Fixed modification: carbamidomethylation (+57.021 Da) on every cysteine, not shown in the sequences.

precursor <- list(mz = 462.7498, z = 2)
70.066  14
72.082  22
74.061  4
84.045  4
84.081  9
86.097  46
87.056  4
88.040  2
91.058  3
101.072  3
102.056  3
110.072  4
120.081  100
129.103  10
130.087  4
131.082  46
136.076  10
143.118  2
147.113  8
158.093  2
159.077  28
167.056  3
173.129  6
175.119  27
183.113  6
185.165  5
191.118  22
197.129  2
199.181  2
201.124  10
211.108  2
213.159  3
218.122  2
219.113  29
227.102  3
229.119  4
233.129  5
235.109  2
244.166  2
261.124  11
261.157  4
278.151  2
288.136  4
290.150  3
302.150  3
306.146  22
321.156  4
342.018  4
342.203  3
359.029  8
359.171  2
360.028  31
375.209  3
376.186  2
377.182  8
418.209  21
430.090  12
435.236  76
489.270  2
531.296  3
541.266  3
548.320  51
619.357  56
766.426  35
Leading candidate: SAFALPYR [confident, 99%]
PTMs: none; Calculated monoisotopic mass: 923.4865 Da; Mass error: -1.6 ppm; Matched intensity: 75%; Bonds covered: 5 of 7; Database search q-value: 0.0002; Taxon: Sordaria macrospora; Precursor neutral mass: 923.485 Da; Order not fixed by the main ion series: S1-A2, P6-Y7
Peak identities:
120.081: Imm-F
435.236: y3
619.357: y5
548.320: y4
86.097: Imm-L/I
131.082: a2
766.426: y6
219.113: int. AF
159.077: b2
175.119: y1
191.118: int. AF-CO
306.146: b3
418.209: y3-NH3
70.066: Imm-P
261.124: int. PY
136.076: Imm-Y
377.182: b4
233.129: int. PY-CO
288.136: b3-H2O
321.156: y2-NH3
531.296: y4-NH3
290.150: int. AFA
158.093: y1-NH3
278.151: a3
359.171: b4-H2O

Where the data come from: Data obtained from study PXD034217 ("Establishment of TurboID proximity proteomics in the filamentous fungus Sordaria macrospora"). Origin (species): Sordaria macrospora. Sample details: material: mycelium; medium: Sordaria Westergaard's medium with 50 nM biotin and 40 mg/L arginine; time: 4 days growth; treatment: biotin boost 10 µM, 30 min; extract: biotin affinity purification (Strep-Tactin). Protein digestion was performed with trypsin. Mass spectrometer: Q Exactive HF. Fragment m/z values are singly charged equivalents where a charge could be assigned, and as recorded otherwise.